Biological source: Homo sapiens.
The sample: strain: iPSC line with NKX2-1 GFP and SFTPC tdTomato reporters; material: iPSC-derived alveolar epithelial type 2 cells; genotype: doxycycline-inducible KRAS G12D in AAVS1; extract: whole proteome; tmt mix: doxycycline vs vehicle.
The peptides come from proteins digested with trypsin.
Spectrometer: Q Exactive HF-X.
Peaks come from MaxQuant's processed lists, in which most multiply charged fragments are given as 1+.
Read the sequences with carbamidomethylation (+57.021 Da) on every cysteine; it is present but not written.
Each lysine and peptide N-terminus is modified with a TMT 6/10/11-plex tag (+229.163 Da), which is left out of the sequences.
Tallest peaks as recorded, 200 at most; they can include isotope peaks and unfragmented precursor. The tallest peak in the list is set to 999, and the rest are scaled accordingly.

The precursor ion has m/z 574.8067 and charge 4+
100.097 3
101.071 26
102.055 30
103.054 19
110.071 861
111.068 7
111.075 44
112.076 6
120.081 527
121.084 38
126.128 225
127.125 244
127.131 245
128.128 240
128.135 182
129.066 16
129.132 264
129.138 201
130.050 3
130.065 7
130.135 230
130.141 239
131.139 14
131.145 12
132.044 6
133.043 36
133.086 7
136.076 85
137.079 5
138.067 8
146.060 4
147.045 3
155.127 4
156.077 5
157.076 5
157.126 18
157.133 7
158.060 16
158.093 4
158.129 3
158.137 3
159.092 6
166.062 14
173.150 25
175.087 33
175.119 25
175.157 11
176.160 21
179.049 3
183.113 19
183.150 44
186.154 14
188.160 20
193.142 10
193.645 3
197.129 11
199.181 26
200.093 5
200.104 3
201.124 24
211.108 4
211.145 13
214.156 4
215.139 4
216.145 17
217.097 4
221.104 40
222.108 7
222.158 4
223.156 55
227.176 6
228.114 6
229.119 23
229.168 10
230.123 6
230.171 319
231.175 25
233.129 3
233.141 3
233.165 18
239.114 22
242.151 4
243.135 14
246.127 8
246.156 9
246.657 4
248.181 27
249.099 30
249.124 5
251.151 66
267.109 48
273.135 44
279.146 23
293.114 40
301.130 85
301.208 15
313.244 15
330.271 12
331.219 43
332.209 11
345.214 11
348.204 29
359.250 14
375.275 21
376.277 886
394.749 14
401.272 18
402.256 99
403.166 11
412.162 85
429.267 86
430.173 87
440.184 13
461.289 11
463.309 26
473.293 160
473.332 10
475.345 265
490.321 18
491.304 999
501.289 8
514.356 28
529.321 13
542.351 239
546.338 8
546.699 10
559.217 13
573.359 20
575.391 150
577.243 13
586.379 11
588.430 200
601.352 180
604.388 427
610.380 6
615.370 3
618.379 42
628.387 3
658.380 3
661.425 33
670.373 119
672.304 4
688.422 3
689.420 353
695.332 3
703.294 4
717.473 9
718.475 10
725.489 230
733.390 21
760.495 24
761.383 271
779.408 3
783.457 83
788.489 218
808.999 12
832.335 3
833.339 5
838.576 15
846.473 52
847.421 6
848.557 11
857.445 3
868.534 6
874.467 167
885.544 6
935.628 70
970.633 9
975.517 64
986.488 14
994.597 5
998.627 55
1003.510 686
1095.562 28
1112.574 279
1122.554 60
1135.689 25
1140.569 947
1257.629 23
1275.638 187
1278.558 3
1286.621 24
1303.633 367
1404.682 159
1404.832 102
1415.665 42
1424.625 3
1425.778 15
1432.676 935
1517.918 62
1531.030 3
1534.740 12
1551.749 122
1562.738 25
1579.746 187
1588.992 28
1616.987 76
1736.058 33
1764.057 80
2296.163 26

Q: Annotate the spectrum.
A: 101.071 Q immonium, 102.055 E immonium, 110.071 H immonium, 111.075 H immonium+i, 120.081 F immonium, 121.084 F immonium+i, 126.128 reporter, 127.125 reporter, 127.131 reporter, 128.128 reporter, 128.135 reporter, 129.132 reporter, 129.138 reporter, 130.135 reporter, 130.141 reporter, 131.139 reporter, 131.145 reporter, 133.043 C(cam) immonium, 136.076 Y immonium, 137.079 Y immonium+i, 199.181 internal LL-CO, 200.104 internal AQ, 201.124 internal LD-CO, 215.139 internal LE-CO, 227.176 internal LL, 229.119 internal LD, 230.123 internal LD+i, 230.171 tag ion, 231.175 tag ion+i, 239.114 internal EH-CO, 243.135 internal LE, 246.156 y2^2, 246.657 y2^2+i, 249.099 internal EH-H2O, 267.109 internal EH, 273.135 internal HY-CO, 293.114 internal YE, 301.130 internal HY, 331.219 b1, 359.250 y1-NH3, 376.277 y1, 402.256 b2, 403.166 internal CLE, 412.162 internal EHY-H2O, 430.173 internal EHY, 440.184 internal YEF, 473.293 b3, 491.304 y2, 559.217 internal EHYE, 573.359 a4, 577.243 internal HYEF, 586.379 y3-H2O, 601.352 b4, 604.388 y3, 717.473 y4, 733.390 a5, 761.383 b5, 846.473 a6, 857.445 b6-NH3, 874.467 b6, 975.517 a7, 986.488 b7-NH3, 1003.510 b7, 1112.574 a8, 1122.554 b8-H2O, 1140.569 b8, 1275.638 a9, 1303.633 b9, 1404.682 a10, 1432.676 b10, 1551.749 a11, 1579.746 b11

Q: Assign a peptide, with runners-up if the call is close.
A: TAAQCLEHYEFLLDK 0.99

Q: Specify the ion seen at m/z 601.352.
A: That peak, m/z 601.352, is b4: the first 4 residues (TAAQ), charge 1+.

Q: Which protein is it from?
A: Cell division cycle 5-like protein (CDC5L, Q99459), residues 92 to 106.

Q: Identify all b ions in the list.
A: b1, b2, b3, b4, b5, b6, b7, b8, b9, b10 and b11.